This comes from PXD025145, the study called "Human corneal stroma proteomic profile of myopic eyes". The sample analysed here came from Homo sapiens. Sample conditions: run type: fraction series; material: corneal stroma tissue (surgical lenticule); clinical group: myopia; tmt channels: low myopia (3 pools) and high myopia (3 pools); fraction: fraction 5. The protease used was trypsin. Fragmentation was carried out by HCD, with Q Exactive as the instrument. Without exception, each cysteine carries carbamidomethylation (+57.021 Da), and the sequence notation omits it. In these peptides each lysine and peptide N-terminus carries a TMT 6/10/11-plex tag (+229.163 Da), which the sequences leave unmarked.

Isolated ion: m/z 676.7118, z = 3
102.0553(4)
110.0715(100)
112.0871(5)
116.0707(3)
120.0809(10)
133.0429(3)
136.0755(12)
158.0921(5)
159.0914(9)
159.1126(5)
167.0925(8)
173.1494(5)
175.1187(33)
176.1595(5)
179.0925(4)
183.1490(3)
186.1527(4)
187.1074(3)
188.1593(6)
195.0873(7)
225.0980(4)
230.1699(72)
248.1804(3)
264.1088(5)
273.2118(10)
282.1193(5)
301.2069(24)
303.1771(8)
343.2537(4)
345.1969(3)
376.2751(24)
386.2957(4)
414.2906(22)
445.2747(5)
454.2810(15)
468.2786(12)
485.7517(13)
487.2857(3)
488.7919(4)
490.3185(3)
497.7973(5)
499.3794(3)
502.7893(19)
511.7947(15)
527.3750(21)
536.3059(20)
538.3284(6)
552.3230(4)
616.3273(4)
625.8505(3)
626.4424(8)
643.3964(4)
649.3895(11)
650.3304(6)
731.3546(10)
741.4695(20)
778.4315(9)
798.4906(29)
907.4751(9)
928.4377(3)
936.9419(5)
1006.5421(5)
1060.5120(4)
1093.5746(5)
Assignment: AIIVDGHSVEELCK, probability 99%
Modified residues: only the fixed ones
Formula: C83[13C]8H152N20[15N]2O27S
Intensity explained: 70%
Source protein: Transketolase (TKT, P29401)
Measured neutral mass: 2027.114 Da
Residues the ladder does not order: none
Annotated peaks: imm. E (102.0553), imm. H (110.0715), imm. C(cam) (133.0429), int(SV-CO) (159.1126), int(GH-CO) (167.0925), int(SV) (187.1074), int(GH) (195.0873), int(HS) (225.0980), cleaved tag (230.1699), int(GHS-H2O) (264.1088), a1 (273.2118), int(GHS) (282.1193), b1 (301.2069), y1 (376.2751), a2 (386.2957), b2 (414.2906), b7^2 (468.2786), a3 (499.3794), b8-H2O^2 (502.7893), b8^2 (511.7947), b3 (527.3750), y2 (536.3059), b9-H2O^2 (552.3230), b10^2 (625.8505), b4 (626.4424), y3 (649.3895), b5 (741.4695), y4 (778.4315), b6 (798.4906), y5 (907.4751), y6 (1006.5421), y7 (1093.5746)